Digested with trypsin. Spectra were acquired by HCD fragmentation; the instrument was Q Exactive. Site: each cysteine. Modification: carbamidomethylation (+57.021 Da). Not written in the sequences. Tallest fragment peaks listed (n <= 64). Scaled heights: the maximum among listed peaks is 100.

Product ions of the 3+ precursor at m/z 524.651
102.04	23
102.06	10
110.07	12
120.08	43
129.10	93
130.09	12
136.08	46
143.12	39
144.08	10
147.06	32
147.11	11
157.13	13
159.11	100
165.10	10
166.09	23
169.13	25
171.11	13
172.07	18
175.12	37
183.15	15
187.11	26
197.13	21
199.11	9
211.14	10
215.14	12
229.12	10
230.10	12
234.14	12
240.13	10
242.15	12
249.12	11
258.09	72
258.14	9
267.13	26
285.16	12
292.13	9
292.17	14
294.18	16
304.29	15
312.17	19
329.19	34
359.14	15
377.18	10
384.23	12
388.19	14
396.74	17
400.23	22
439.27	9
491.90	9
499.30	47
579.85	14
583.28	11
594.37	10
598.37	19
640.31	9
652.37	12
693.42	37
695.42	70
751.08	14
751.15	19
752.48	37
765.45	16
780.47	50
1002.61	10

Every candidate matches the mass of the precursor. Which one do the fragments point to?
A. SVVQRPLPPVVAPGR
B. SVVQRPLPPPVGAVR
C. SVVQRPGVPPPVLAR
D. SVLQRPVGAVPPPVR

Choice A (SVVQRPLPPVVAPGR). b and y ions matched to peaks: 14 for A, 10 for B, 5 for C and 5 for D.

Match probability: 99%
Peak labels: a2 159.11; y3(2+) 165.10; y1 175.12; b2 187.11; int. PPV 294.18; y3-NH3 312.17; y3 329.19; int. VQR 384.23; y8(2+) 396.74; y4 400.23; b8(2+) 439.27; y5 499.30; y11(2+) 579.85; y6 598.37; y13(2+) 693.42; y7 695.42; a7 752.48; b7 780.47; y10 1002.61